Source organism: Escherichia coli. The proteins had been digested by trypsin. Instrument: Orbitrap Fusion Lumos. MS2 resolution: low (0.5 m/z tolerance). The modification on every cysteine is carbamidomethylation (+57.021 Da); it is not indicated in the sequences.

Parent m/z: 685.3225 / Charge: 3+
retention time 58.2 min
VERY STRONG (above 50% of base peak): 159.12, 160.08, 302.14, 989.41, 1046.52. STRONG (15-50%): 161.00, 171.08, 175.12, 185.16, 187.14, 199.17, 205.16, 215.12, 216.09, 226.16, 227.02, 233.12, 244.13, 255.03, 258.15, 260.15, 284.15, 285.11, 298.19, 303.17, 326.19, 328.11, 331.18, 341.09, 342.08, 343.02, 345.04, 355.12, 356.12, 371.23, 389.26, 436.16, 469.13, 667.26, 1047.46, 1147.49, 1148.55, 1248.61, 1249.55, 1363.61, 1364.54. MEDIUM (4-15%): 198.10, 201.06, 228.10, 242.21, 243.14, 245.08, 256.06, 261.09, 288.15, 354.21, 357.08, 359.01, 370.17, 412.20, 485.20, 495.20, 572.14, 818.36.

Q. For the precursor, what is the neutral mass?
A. Take the m/z, subtract 1.00728, multiply what remains by 3, and you get 2052.946 Da.

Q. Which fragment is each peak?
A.
y2 +LK 260.15
y3 +E 389.26
y8 989.41
y8^2 495.20
y9 +G 1046.52
y10 +T 1147.49
y11 +T 1248.61
y12 +D 1363.61
y15^2 +GSQ 818.36
b2 +MT 233.12
y2-H2O 242.21
y2-NH3 243.14
y3-H2O 371.23
b2-H2O 215.12
b3-H2O 302.14
a2 205.16
y9 iso1 1047.46
y10 iso1 1148.55
y11 iso1 1249.55
y12 iso1 1364.54

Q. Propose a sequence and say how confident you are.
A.
  MTSVGSQDTTGPMTRDELK | confident

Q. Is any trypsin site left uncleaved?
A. 1, located after R15.

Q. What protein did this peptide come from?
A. Aconitate hydratase B (acnB, P36683), residues 408 to 426.